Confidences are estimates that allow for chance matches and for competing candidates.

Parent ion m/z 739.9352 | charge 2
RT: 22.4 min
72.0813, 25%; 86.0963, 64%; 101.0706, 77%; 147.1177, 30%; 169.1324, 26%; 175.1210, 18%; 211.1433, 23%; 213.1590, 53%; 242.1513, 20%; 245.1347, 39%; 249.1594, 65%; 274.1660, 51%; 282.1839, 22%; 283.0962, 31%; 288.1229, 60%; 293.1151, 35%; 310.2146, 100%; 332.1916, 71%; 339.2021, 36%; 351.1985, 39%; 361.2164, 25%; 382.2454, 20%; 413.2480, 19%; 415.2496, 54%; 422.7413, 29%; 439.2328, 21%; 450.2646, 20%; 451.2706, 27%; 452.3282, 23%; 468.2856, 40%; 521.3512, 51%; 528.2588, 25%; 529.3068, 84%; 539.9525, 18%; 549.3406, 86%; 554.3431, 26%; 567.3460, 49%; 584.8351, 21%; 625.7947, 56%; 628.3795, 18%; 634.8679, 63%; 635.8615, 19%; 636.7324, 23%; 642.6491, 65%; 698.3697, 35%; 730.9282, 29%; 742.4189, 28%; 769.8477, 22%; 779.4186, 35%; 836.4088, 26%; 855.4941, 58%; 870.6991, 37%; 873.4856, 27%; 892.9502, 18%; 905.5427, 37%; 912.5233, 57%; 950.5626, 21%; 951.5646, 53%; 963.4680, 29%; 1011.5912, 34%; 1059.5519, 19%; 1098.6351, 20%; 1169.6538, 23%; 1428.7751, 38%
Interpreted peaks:
72.0813 immonium V
86.0963 immonium L/I
175.1210 y1
211.1433 b2
310.2146 b3
361.2164 y3
450.2646 b5-H2O
468.2856 b5
529.3068 y5
549.3406 b6-H2O
567.3460 b6
628.3795 y6
634.8679 y13(2+)
730.9282 precursor-H2O(2+)
742.4189 y7
855.4941 y8
912.5233 y9
950.5626 b10
1011.5912 y10
1098.6351 y11
1169.6538 y12
Peptide call: PLVASVGLNVPASVR
Confidence: secure, 99%
Modifications: none
Theoretical neutral mass: 1477.8617 Da
Error: -3.9 ppm
Cleavages seen: 11 of 14
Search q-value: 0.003
Source protein: Cytochrome b-c1 complex subunit Rieske, mitochondrial (UQCRFS1, F6QGE9)
Protein positions: 63-77
Observed mass: 1477.856 Da

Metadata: Digestion enzyme: trypsin. For these spectra the fragmentation method was CID.